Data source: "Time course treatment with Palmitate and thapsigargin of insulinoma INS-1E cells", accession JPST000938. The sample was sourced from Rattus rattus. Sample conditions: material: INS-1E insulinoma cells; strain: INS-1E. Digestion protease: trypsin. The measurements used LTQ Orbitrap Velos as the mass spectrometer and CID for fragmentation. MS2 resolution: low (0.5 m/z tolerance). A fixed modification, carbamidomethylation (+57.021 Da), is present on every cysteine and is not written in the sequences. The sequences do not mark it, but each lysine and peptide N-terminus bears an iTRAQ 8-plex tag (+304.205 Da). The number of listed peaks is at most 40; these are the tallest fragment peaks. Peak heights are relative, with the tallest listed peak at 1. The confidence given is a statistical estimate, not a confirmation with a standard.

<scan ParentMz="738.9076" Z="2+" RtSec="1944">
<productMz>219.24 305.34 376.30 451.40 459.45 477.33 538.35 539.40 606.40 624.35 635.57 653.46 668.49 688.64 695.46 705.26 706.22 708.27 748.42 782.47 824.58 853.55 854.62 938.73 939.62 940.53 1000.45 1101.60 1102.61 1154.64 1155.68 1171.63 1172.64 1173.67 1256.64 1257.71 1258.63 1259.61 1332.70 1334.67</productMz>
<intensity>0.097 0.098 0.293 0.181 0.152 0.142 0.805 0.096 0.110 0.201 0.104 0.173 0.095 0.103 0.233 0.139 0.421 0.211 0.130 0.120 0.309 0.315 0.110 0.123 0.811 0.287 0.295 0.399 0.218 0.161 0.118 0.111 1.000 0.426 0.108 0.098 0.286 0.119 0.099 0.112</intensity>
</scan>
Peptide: ATFAEDSK
Posterior probability: 0.99
Molecular formula: C51[13C]14H105N15[15N]2O21
Calculated monoisotopic mass: 1475.8081 Da
Error: -5.1 ppm
Cleavages seen: 7 of 7
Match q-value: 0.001
Order not shown by the fragments: none
Fragment annotation:
376.30,b1
451.40,y1
459.45,b2-H2O
477.33,b2
538.35,y2
539.40,y2 isotope
606.40,b3-H2O
624.35,b3
653.46,y3
695.46,b4
782.47,y4
824.58,b5
853.55,y5
854.62,y5 isotope
939.62,b6
940.53,b6 isotope
1000.45,y6
1101.60,y7
1102.61,y7 isotope